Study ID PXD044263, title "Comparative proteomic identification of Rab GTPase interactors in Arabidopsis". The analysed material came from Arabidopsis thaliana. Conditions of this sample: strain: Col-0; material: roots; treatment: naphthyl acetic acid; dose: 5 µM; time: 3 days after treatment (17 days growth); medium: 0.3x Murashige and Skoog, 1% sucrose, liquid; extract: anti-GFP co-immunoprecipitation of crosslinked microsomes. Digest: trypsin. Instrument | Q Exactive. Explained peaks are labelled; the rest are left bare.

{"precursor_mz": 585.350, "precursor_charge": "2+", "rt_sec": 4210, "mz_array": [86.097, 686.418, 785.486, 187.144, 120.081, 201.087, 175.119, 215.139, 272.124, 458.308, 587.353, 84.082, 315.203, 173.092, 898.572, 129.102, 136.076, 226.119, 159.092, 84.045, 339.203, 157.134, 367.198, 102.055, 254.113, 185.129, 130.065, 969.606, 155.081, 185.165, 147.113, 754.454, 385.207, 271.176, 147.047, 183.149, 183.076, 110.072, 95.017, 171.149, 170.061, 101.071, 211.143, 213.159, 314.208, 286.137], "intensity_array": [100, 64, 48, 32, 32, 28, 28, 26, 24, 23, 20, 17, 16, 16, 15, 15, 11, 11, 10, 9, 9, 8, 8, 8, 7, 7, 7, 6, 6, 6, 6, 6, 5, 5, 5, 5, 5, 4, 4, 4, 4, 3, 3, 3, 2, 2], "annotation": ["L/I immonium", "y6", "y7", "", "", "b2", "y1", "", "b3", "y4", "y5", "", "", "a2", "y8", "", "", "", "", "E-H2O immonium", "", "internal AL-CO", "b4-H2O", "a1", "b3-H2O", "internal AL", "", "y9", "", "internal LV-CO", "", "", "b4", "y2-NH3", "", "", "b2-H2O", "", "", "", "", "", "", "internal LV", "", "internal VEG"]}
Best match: EAALVVEGLLR (confident, 99%)
Calculated monoisotopic mass: 1168.6816 Da | Share of listed intensity explained: 65% | Bonds covered: 7 of 10 | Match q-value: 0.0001